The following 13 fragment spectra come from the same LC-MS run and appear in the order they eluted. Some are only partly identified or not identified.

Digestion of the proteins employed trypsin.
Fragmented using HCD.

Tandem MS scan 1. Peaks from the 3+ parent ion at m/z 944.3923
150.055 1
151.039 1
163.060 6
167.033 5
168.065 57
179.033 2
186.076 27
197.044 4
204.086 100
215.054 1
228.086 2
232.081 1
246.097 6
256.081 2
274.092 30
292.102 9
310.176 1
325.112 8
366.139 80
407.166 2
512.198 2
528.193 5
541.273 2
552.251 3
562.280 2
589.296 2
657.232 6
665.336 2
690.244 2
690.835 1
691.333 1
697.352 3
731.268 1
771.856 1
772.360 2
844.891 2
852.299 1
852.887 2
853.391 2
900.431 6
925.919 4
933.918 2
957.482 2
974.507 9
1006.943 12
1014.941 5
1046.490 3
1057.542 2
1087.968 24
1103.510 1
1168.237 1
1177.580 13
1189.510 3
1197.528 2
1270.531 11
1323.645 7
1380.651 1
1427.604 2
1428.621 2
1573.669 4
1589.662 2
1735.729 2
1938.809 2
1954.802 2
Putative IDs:
1. N(+1856.66)QTHAIYK 0.90
Fragment ions: 204.086 -> ox HexNAc; 366.139 -> ox HexHexNAc; 168.065 -> ox HexNAc-2H2O; 274.092 -> ox NeuAc-H2O; 186.076 -> ox HexNAc-H2O; 1177.580 -> Y1+; 974.507 -> Y0+; 292.102 -> ox NeuAc; 1323.645 -> Y1+Fuc+; 657.232 -> ox HexHexNAcNeuAc; 528.193 -> ox Hex2HexNAc; 552.251 -> b5+; 853.391 -> Y4++ M+1; 665.336 -> b6+; 589.296 -> Y1++; 512.198 -> ox HexHexNAcFuc; 933.918 -> Y5++; 852.887 -> Y4++; 772.360 -> Y3++ M+1; 691.333 -> Y2++ M+1; 1380.651 -> Y2+; 690.835 -> Y2++; 771.856 -> Y3++; 310.176 -> y2+

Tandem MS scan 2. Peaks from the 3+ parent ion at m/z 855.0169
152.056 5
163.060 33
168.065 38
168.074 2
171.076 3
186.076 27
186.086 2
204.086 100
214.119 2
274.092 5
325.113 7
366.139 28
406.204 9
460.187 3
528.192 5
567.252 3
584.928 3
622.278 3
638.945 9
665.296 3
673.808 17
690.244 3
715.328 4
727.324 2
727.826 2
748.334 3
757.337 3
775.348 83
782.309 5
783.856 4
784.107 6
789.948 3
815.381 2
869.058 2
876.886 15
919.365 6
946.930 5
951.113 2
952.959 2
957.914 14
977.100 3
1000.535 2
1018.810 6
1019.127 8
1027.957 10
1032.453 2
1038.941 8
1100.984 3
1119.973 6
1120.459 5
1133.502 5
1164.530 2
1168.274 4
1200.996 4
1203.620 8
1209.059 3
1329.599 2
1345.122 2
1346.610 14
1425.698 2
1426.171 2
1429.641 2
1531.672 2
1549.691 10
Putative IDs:
1. NVTLHC(+57.02)TDGSSR, glycosylated (about 1216 Da of glycan, composition uncertain) 0.90
Fragment ions: 204.086 -> ox HexNAc; 775.348 -> Y1++; 168.065 -> ox HexNAc-2H2O; 366.139 -> ox HexHexNAc; 186.076 -> ox HexNAc-H2O; 673.808 -> Y0++; 876.886 -> Y2++; 1346.610 -> Y0+; 957.914 -> Y3++; 1549.691 -> Y1+; 406.204 -> y4+; 638.945 -> Y3+++; 1038.941 -> Y4++; 919.365 -> y8+; 1119.973 -> Y5++; 782.309 -> y7+; 528.192 -> ox Hex2HexNAc; 1133.502 -> y10+; 584.928 -> Y2+++; 567.252 -> y10++; 622.278 -> y6+; 460.187 -> y8++; 1032.453 -> y9+; 214.119 -> b2+

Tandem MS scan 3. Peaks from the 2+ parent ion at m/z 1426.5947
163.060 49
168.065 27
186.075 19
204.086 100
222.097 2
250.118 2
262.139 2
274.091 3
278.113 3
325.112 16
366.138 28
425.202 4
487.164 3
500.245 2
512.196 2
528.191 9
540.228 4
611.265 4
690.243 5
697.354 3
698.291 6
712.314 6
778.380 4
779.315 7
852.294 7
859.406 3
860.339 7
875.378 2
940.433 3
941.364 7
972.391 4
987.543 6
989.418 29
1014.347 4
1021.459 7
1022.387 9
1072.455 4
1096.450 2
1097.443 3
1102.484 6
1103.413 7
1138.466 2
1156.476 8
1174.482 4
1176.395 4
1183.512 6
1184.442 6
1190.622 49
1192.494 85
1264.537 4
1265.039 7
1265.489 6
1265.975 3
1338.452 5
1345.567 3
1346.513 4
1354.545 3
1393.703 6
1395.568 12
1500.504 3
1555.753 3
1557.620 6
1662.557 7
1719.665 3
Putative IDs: unassigned

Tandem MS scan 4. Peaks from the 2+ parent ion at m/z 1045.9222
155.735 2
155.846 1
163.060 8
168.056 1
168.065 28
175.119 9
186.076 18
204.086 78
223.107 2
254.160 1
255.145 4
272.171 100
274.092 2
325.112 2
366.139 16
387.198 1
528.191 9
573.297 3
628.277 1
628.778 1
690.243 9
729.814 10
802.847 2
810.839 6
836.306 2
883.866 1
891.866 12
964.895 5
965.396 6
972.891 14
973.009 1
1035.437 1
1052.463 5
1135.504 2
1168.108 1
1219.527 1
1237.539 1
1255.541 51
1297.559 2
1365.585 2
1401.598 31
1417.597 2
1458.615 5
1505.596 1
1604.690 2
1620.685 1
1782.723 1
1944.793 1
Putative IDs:
1. SYN(+1038.38)DSVDPR 0.90
Fragment ions: 272.171 -> y2+; 204.086 -> ox HexNAc; 1255.541 -> Y1+; 1401.598 -> Y1+Fuc+; 168.065 -> ox HexNAc-2H2O; 186.076 -> ox HexNAc-H2O; 366.139 -> ox HexHexNAc; 972.891 -> Y5++; 891.866 -> Y4++; 729.814 -> Y2++; 528.191 -> ox Hex2HexNAc; 175.119 -> y1+; 810.839 -> Y3++; 1052.463 -> Y0+; 1458.615 -> Y2+; 255.145 -> y2-NH3+; 573.297 -> y5+; 1604.690 -> Y2+Fuc+; 223.107 -> a2+; 802.847 -> Y2+Fuc++; 628.778 -> Y1++ M+1; 387.198 -> y3+; 254.160 -> y2-H2O+; 628.277 -> Y1++; 1620.685 -> Y3+; 1782.723 -> Y4+; 1944.793 -> Y5+

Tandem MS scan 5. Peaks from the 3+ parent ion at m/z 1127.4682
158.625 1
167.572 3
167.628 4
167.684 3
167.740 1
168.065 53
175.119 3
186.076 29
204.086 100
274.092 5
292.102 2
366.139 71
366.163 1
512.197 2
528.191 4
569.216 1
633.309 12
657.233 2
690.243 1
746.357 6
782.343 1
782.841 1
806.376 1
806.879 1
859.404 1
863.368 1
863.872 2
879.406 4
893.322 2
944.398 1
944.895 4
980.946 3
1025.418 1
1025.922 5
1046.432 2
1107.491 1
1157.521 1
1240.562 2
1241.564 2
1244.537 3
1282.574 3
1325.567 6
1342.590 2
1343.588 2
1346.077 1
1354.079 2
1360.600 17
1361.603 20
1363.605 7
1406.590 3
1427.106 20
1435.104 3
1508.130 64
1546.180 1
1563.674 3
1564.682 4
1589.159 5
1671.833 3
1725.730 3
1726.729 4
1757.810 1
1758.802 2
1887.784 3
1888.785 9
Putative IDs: not identified

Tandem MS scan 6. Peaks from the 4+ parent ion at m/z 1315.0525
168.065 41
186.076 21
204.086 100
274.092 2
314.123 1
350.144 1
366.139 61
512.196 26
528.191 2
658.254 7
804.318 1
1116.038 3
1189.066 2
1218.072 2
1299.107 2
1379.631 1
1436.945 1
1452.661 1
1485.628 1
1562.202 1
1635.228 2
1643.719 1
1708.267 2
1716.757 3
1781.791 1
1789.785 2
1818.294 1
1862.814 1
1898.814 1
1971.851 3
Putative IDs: not identified

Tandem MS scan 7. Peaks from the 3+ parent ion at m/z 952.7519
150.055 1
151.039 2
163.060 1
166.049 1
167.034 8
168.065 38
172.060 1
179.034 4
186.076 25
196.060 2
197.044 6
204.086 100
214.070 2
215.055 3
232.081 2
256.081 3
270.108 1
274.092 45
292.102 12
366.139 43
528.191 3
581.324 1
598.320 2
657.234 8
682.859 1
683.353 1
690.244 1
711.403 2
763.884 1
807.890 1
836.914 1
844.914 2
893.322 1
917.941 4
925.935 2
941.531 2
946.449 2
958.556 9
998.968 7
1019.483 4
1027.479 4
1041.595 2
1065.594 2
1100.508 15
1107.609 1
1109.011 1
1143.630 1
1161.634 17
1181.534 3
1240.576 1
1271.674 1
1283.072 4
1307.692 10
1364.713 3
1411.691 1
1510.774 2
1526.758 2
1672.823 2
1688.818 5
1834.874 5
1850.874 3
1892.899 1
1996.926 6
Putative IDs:
1. TPLTAN(+1897.68)ITK 0.90
Fragment ions: 204.086 -> ox HexNAc; 274.092 -> ox NeuAc-H2O; 366.139 -> ox HexHexNAc; 168.065 -> ox HexNAc-2H2O; 186.076 -> ox HexNAc-H2O; 1161.634 -> Y1+; 292.102 -> ox NeuAc; 1307.692 -> Y1+Fuc+; 958.556 -> Y0+; 657.234 -> ox HexHexNAcNeuAc; 1688.818 -> Y4+; 1364.713 -> Y2+; 1850.874 -> Y5+; 528.191 -> ox Hex2HexNAc; 1510.774 -> Y2+Fuc+; 1526.758 -> Y3+; 844.914 -> Y4++; 711.403 -> b7+; 598.320 -> b6+; 925.935 -> Y5++; 581.324 -> Y1++; 682.859 -> Y2++; 763.884 -> Y3++

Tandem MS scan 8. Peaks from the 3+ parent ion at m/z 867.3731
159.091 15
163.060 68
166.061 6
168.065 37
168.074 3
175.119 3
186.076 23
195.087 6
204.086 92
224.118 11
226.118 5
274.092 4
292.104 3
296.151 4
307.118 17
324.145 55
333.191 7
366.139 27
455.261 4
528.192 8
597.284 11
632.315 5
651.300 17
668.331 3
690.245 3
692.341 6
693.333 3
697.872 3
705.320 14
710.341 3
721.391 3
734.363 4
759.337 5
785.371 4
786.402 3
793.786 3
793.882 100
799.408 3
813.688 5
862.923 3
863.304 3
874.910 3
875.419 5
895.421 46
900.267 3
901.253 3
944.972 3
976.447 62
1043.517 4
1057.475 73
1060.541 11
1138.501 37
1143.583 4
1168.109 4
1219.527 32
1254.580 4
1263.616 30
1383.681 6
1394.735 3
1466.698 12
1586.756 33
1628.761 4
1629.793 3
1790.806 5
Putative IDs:
1. WHPQNSTSIWK with an N-glycan of about 1216 Da, composition not settled 0.90
Fragment ions: 793.882 -> Y1++; 204.086 -> ox HexNAc; 1057.475 -> Y4++; 976.447 -> Y3++; 324.145 -> b2+; 895.421 -> Y2++; 168.065 -> ox HexNAc-2H2O; 1138.501 -> Y5++; 1586.756 -> Y1+; 366.139 -> ox HexHexNAc; 186.076 -> ox HexNAc-H2O; 651.300 -> Y3+++; 159.091 -> imm W; 705.320 -> Y4+++; 597.284 -> Y2+++; 1060.541 -> y9+; 528.192 -> ox Hex2HexNAc; 333.191 -> y2+; 1383.681 -> Y0+; 692.341 -> Y0++; 759.337 -> Y5+++; 226.118 -> internal PQ; 296.151 -> a2+; 1043.517 -> y9-NH3+; 721.391 -> y6+

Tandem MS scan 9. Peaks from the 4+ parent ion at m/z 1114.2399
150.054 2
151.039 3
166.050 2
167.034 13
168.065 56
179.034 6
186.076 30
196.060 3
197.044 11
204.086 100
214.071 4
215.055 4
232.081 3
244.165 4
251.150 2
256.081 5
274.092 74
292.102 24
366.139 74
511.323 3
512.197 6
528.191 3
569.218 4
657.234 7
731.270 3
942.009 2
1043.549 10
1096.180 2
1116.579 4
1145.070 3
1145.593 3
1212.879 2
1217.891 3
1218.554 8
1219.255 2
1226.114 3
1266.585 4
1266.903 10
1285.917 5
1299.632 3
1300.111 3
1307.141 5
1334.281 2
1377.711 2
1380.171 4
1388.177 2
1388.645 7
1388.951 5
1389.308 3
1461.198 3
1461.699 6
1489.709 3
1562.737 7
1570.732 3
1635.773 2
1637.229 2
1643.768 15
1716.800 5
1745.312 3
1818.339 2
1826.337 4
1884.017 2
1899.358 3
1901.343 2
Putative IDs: unidentified

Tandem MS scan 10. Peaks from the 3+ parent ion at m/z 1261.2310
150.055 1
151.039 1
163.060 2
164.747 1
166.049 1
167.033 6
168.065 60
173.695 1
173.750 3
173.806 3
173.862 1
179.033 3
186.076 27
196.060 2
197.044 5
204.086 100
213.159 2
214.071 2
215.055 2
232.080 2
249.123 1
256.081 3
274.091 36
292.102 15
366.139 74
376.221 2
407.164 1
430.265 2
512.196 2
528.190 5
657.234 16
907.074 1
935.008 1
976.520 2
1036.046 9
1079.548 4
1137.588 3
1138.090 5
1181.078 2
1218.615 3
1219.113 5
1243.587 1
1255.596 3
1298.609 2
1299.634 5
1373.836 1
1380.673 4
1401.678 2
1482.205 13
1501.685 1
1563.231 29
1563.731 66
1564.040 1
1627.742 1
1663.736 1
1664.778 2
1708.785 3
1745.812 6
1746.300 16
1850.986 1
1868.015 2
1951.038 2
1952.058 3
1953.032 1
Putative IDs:
1. VLYLAAYNC(+57.02)TLRPVSK plus an N-glycan near 1914 Da; its composition is open 0.90
Fragment ions: 204.086 -> ox HexNAc; 366.139 -> ox HexHexNAc; 168.065 -> ox HexNAc-2H2O; 274.091 -> ox NeuAc-H2O; 186.076 -> ox HexNAc-H2O; 657.234 -> ox HexHexNAcNeuAc; 292.102 -> ox NeuAc; 1036.046 -> Y1++; 1138.090 -> Y2++ M+1; 1219.113 -> Y3++ M+1; 1299.634 -> Y4++; 528.190 -> ox Hex2HexNAc; 1380.673 -> Y5++; 1137.588 -> Y2++; 1218.615 -> Y3++; 430.265 -> y4+; 1868.015 -> Y0+; 213.159 -> b2+; 376.221 -> b3+

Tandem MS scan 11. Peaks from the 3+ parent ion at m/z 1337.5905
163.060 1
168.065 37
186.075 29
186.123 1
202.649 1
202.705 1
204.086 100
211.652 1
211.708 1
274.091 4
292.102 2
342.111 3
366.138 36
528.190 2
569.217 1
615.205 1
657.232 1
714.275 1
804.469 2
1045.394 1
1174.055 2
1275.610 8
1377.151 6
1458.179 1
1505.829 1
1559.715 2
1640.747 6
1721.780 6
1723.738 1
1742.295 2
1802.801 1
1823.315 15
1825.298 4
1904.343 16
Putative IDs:
1. LAGKPTHVNVSVVMAEVDGTC(+57.02)Y plus an N-glycan near 1664 Da; its composition is open 0.90
Fragment ions: 204.086 -> ox HexNAc; 168.065 -> ox HexNAc-2H2O; 366.138 -> ox HexHexNAc; 186.075 -> ox HexNAc-H2O; 1275.610 -> Y1++; 1377.151 -> Y2++; 342.111 -> y2+; 528.190 -> ox Hex2HexNAc; 804.469 -> b8+; 186.123 -> internal GK; 714.275 -> y6+; 1458.179 -> Y3++; 615.205 -> y5+; 1045.394 -> y9+

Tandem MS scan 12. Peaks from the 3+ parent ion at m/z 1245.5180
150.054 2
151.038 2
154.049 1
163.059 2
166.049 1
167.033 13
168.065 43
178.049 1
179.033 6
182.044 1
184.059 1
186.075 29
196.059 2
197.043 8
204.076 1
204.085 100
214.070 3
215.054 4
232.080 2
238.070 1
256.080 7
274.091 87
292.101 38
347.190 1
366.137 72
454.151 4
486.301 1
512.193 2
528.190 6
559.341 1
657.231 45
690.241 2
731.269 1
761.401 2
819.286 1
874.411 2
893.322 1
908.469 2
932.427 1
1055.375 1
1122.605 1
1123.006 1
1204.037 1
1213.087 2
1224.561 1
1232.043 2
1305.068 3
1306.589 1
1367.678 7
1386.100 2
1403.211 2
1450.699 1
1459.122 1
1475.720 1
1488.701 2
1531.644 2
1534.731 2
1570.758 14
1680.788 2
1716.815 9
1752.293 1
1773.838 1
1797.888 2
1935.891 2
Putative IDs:
1. NMTLFSDLVAEK plus an N-glycan near 2367 Da; its composition is open 0.90
Fragment ions: 204.085 -> ox HexNAc; 274.091 -> ox NeuAc-H2O; 366.137 -> ox HexHexNAc; 657.231 -> ox HexHexNAcNeuAc; 168.065 -> ox HexNAc-2H2O; 292.101 -> ox NeuAc; 186.075 -> ox HexNAc-H2O; 1570.758 -> Y1+; 1367.678 -> Y0+; 528.190 -> ox Hex2HexNAc; 761.401 -> y7+; 908.469 -> y8+; 1935.891 -> Y3+; 559.341 -> y5+; 347.190 -> y3+; 1773.838 -> Y2+; 1122.605 -> y10+

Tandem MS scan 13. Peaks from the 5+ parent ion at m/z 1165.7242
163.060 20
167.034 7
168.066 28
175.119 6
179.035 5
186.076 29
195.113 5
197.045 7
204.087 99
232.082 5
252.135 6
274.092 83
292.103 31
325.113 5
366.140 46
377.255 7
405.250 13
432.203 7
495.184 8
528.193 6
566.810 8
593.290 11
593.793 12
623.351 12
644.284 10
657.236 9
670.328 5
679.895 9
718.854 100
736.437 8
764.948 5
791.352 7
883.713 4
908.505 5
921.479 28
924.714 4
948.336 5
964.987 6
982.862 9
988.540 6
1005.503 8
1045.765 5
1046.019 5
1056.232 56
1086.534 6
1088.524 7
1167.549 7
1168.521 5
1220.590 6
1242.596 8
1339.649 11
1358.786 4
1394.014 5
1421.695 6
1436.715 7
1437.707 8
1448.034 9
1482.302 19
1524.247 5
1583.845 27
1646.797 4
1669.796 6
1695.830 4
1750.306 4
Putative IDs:
1. LSLHRPALEDLLLGSEAN(+2861.00)LTC(+57.02)TLTGLR 0.90
Fragment ions: 204.087 -> ox HexNAc; 274.092 -> ox NeuAc-H2O; 1056.232 -> Y1+++; 366.140 -> ox HexHexNAc; 292.103 -> ox NeuAc; 186.076 -> ox HexNAc-H2O; 921.479 -> y8+; 168.066 -> ox HexNAc-2H2O; 1583.845 -> Y1++; 1482.302 -> Y0++; 623.351 -> b11++; 679.895 -> b12++; 657.236 -> ox HexHexNAcNeuAc; 566.810 -> b10++; 736.437 -> b13++; 988.540 -> Y0+++; 528.193 -> ox Hex2HexNAc; 175.119 -> y1+; 764.948 -> b14++; 908.505 -> b17++; 883.713 -> Y3++++; 1358.786 -> b12+